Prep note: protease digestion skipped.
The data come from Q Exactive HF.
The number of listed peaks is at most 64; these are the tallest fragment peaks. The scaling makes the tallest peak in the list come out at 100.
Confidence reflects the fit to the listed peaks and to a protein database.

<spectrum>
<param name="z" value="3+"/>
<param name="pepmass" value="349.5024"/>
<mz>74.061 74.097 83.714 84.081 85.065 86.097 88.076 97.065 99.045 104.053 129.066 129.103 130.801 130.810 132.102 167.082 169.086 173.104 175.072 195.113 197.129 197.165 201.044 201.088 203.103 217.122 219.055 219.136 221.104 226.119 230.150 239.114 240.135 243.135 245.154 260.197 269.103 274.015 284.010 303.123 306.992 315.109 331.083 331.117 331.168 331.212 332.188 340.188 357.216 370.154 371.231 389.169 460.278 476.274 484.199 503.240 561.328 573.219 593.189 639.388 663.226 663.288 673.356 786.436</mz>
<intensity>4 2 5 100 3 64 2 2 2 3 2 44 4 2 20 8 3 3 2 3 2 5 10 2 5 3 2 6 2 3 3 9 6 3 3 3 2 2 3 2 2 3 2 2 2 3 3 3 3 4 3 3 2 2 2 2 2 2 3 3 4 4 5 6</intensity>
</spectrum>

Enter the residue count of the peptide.
Number of residues: 9.

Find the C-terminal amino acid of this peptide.
Leucine or isoleucine (L/I)

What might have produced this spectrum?
1) THMNSSEKL	99%

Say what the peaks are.
ion	m/z
a1	74.061
immonium K-NH3	84.081
immonium L/I	86.097
immonium M	104.053
y1	132.102
b2-H2O	221.104
b2	239.114
y2	260.197
b3	370.154
y3-H2O	371.231
y4	476.274
b4	484.199

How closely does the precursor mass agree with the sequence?
Calculated m/z 349.5027 implies an error of -0.8 ppm.

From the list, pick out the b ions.
b2, b3 and b4.

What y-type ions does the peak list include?
y1, y2 and y4.